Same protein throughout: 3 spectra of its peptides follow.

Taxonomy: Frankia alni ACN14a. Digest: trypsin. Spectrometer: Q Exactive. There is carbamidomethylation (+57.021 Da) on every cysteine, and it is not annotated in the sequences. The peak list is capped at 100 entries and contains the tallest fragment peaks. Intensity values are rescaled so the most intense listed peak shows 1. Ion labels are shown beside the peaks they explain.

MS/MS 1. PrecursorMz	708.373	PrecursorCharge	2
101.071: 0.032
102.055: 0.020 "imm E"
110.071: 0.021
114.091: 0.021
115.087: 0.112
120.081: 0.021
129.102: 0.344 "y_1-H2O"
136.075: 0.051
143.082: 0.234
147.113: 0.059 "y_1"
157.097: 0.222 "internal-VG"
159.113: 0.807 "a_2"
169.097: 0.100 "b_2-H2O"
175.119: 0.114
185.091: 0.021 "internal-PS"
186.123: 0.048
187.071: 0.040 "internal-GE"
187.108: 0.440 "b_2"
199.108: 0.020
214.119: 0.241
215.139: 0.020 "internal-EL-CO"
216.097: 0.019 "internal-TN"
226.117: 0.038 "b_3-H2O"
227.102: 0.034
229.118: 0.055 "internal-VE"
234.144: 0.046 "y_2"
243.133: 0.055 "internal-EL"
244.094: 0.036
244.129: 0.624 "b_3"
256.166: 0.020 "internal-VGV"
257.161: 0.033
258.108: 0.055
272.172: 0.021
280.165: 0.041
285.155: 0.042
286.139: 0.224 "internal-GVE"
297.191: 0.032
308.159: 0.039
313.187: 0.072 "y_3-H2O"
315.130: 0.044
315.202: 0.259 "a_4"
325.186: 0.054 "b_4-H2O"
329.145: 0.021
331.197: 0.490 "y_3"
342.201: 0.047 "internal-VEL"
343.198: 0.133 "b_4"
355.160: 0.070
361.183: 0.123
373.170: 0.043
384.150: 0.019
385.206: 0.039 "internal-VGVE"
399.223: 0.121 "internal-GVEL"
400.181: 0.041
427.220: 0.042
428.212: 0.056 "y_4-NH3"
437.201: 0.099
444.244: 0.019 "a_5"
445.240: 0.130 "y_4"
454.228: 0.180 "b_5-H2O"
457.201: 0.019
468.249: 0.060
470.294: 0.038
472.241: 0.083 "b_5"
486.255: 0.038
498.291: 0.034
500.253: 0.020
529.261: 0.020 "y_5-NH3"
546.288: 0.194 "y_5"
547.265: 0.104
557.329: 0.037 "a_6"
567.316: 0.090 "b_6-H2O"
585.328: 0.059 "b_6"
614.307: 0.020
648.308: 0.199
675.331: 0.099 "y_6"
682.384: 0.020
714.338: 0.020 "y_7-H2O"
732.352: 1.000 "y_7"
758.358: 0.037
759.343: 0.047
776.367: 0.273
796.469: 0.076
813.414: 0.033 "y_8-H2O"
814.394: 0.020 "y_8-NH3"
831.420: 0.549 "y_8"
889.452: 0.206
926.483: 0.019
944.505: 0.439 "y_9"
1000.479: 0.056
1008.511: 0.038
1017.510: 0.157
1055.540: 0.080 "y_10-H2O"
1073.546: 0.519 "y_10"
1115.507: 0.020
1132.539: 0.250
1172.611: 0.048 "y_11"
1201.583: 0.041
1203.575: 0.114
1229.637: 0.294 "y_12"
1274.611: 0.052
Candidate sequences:
- SVGVELVGETNPSK [99%]
Probable co-eluting peptide: AAAADQLQTWGER/2 at m/z 708.84, with b_2 143.082, y_1 175.119, b_3 214.119, b_4 285.155, y_3 361.183, b_5 400.181, y_4 547.265, y_5 648.308, y_6 776.367, y_7 889.452, y_8 1017.510, y_9 1132.539, y_10 1203.575, y_11 1274.611

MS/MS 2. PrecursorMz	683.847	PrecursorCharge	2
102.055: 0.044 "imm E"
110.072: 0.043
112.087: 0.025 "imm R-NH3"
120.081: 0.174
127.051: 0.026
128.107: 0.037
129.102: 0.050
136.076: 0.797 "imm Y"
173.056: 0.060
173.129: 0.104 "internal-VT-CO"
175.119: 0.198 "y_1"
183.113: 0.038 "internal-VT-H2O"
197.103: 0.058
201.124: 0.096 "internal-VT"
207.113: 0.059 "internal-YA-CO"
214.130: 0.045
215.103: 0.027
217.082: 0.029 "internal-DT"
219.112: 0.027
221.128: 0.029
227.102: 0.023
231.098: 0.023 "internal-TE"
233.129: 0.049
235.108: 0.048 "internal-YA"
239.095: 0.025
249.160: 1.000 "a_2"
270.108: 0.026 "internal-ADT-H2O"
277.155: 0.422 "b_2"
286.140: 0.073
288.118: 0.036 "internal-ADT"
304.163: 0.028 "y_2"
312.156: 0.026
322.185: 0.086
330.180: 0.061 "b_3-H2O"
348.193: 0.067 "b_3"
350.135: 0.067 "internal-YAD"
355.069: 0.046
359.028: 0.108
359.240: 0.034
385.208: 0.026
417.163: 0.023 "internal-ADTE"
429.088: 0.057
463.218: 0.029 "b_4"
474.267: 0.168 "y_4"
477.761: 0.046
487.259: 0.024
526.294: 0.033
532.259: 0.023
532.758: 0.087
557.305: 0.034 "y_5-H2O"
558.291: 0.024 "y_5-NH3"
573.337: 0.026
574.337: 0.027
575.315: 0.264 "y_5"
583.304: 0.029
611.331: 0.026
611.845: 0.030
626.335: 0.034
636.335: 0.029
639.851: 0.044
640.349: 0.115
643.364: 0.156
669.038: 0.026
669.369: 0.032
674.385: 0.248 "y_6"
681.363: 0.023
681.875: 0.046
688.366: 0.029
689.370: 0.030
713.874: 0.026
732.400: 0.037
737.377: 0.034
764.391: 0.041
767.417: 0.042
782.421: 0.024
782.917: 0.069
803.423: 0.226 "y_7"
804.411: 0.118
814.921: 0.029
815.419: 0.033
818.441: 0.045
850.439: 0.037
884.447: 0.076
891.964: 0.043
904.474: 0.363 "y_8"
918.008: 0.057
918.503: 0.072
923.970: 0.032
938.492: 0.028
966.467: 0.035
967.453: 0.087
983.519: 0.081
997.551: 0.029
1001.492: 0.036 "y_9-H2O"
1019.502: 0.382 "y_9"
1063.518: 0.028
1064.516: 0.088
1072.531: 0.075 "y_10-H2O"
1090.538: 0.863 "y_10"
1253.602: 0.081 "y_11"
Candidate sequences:
- LYADTEVTGLER [99%]
Probable co-eluting peptide: VDAVVFTSSSTVR/2 at m/z 684.36, with b_2 215.103, b_3 286.140, b_4 385.208, y_6 636.335, y_7 737.377, y_8 884.447, y_9 983.519

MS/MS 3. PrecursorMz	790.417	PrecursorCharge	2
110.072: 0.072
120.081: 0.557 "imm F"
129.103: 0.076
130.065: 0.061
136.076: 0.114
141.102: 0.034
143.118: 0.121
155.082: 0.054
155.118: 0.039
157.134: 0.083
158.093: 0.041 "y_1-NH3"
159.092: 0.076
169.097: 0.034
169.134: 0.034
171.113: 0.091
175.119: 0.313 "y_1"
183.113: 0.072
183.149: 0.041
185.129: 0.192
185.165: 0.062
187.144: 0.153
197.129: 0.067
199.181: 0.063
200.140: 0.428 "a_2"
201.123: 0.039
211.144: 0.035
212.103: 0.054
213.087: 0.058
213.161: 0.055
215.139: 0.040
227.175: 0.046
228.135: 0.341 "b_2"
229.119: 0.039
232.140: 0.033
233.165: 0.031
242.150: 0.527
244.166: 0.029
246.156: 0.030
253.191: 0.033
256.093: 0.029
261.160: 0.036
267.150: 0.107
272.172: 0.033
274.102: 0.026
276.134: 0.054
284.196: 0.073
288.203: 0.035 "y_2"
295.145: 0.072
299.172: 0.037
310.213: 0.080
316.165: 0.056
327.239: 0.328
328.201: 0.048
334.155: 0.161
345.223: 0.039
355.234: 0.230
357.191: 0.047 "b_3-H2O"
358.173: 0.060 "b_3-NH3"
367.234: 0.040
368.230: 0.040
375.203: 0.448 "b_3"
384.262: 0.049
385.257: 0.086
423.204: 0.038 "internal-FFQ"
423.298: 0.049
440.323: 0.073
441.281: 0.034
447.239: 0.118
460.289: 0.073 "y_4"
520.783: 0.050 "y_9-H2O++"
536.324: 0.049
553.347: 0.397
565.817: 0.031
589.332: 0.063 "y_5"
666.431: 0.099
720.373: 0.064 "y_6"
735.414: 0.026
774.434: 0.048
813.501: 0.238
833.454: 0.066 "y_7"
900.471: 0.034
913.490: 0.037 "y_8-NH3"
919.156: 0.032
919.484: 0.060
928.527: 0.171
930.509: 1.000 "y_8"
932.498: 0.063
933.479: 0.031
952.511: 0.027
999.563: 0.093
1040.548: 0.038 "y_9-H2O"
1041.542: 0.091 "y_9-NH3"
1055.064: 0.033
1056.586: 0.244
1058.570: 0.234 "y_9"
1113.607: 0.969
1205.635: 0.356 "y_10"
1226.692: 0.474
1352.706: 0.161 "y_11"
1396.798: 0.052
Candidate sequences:
- NLFFQPLMEATLR [99%]
Probable co-eluting peptide: LAGLLGGADFLPAPLR/2 at m/z 790.96, with b_2 185.129, b_3 242.150, b_4 355.234, y_3 385.257, y_5 553.347, y_6 666.431, y_7 813.501, y_8 928.527, y_9 999.563, y_10 1056.586, y_11 1113.607, y_12 1226.692, y_14 1396.798

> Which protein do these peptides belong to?
3-(3-hydroxy-phenyl)propionate hydroxylase, FAD/NAD(P)-binding (FRAAL3395, Q0RKB9).

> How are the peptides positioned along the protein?
NLFFQPLMEATLR (102-114), LYADTEVTGLER (125-136), SVGVELVGETNPSK (172-185).

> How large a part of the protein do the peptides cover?
Out of 572 residues, 39; that is 7%.